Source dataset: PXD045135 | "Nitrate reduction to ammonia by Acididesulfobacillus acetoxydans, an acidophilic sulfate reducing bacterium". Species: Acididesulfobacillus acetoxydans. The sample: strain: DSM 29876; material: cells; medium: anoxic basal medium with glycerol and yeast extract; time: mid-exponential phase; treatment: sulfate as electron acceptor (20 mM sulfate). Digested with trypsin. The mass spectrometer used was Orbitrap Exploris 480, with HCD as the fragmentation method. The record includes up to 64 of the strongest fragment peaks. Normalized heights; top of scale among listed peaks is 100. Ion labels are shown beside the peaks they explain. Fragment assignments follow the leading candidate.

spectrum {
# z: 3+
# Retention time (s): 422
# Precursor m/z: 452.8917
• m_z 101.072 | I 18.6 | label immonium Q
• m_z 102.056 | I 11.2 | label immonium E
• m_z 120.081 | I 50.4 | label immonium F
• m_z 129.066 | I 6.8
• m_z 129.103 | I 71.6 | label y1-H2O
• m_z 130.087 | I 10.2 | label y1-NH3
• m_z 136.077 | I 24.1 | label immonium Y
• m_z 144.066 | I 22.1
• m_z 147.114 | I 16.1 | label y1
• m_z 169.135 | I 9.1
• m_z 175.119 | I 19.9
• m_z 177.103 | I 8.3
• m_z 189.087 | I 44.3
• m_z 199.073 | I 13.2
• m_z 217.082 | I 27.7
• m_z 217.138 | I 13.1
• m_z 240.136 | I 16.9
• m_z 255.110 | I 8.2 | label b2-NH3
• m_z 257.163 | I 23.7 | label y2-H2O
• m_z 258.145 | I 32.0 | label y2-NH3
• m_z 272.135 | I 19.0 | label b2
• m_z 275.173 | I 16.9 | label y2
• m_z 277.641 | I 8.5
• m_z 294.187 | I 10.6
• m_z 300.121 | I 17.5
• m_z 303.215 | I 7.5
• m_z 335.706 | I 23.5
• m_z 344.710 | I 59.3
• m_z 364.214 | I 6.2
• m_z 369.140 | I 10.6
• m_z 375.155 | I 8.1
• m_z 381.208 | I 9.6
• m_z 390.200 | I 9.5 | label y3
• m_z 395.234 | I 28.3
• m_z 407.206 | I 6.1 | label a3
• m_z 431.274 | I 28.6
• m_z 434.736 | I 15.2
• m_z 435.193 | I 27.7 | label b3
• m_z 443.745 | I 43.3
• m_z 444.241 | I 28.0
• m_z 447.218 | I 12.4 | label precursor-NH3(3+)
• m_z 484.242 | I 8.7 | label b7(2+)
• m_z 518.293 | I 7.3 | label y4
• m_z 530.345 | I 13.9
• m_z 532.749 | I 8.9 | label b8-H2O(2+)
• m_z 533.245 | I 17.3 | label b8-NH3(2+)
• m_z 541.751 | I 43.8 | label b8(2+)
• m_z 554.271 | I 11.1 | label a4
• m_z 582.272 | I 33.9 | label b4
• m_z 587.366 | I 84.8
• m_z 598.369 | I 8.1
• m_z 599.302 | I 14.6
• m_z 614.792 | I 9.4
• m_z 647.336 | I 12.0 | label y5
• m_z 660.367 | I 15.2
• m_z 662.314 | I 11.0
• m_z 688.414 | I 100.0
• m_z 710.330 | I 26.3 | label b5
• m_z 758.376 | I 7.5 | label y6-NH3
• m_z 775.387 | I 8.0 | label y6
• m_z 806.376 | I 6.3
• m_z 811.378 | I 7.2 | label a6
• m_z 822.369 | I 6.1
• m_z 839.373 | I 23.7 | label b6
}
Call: DRYFQEKDQK
Probability: 99%
Could also be: none in contention
Modifications: none; Elemental formula: C59H89N17O20; Calculated mass: 1355.6470 Da; Error: +4.6 ppm; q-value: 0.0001; Source protein: Inosine-5'-monophosphate dehydrogenase (guaB, A0A8S0VY11); Residues: 399-408; Neutral mass: 1355.653 Da